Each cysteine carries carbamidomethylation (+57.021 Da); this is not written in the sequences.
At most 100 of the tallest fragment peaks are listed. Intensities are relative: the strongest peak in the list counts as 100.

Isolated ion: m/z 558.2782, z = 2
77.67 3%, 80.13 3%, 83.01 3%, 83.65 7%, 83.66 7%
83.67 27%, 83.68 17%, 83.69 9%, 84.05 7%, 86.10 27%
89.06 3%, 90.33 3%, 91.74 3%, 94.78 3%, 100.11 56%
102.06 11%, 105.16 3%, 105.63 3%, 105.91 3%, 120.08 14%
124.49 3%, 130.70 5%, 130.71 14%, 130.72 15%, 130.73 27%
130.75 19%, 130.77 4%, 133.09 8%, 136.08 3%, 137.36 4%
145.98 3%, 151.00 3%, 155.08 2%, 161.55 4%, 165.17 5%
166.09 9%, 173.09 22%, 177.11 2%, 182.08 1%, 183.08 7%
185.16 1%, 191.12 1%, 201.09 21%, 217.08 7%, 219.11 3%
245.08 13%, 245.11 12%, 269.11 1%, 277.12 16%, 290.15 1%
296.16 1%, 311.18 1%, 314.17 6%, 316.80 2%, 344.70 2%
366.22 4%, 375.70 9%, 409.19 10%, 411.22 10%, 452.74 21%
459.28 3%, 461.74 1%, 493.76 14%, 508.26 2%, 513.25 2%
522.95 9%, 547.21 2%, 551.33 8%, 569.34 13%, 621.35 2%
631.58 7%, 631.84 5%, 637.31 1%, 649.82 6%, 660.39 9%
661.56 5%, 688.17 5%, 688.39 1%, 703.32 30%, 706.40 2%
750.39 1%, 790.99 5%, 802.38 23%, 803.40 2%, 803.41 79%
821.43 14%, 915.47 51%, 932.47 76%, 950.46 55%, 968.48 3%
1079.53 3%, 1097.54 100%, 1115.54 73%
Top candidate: EALVRHDEF (near certain, 99%)
Modified residues: none; Chemical formula: C49H74N14O16; Calculated monoisotopic mass: 1114.5407 Da; Mass error: +1.0 ppm; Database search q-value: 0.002; Protein match: Calumenin (CALU, O43852); Residues: 307-315; Order taken from the database: none
Peak identities: b7-H2O = 803.41; b8-H2O = 932.47; prec = 1115.54; b8 = 950.46; y7 = 915.47; y5 = 703.32; L/I immonium = 86.10; y6 = 802.38; a2 = 173.09; b2 = 201.09; y2-H2O = 277.12; F immonium = 120.08; y8 2+ = 493.76; b7 = 821.43; internal DE = 245.08; b5 = 569.34; a1 = 102.06; b7 2+ = 411.22; internal RHD = 409.19; y1 = 166.09; b5-H2O = 551.33; internal DE-CO = 217.08; b2-H2O = 183.08; E-H2O immonium = 84.05; b3 = 314.17; internal VRHD = 508.26; b6 = 706.40; y4 = 547.21; b6-H2O 2+ = 344.70; b6-H2O = 688.39; b3-H2O = 296.16

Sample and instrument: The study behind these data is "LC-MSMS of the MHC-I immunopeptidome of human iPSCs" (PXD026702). Organism(s): Homo sapiens. Data were acquired on peptides that had not been treated with a protease. For these measurements the instrument was Q Exactive HF.